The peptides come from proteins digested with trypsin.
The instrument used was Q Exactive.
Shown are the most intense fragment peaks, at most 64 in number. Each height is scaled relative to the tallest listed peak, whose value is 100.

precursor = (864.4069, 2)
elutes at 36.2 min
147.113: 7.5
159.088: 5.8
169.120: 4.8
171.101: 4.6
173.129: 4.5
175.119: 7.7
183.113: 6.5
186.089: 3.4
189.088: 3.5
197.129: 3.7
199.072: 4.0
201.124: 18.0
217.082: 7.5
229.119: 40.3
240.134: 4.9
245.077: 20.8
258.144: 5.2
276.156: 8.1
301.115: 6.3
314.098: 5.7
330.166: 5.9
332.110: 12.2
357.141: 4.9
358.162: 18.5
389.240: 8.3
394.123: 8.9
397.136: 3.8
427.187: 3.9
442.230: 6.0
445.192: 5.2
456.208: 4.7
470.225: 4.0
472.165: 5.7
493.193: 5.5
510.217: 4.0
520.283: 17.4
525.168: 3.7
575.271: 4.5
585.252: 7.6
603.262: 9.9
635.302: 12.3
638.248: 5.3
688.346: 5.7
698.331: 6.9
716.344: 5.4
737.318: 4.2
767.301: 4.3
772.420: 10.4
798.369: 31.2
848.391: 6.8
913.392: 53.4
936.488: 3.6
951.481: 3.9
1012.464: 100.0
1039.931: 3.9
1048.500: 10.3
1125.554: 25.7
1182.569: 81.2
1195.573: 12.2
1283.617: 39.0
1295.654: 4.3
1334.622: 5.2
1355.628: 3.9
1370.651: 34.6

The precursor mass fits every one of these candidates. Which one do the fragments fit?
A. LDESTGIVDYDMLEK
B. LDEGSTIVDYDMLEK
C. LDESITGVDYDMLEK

Result: A, LDESTGIVDYDMLEK. Matched b and y ions per candidate: 17 for A, 14 for B and 14 for C.

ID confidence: very high, 99%
Fragment annotation:
ion	m/z
y1	147.113
internal-ST	189.088
internal-ES-H2O	199.072
a2	201.124
internal-ES	217.082
b2	229.119
internal-DE	245.077
y2-H2O	258.144
y2	276.156
internal-DES-H2O	314.098
a3	330.166
internal-DES	332.110
b3	358.162
y3	389.240
internal-DYD	394.123
b4-H2O	427.187
b4	445.192
internal-VDYD	493.193
y4	520.283
internal-DYDM	525.168
a6	575.271
b6-H2O	585.252
b6	603.262
y5	635.302
a7	688.346
b7-H2O	698.331
b7	716.344
y6	798.369
y7	913.392
y8	1012.464
y9	1125.554
y10	1182.569
y11	1283.617
y12	1370.651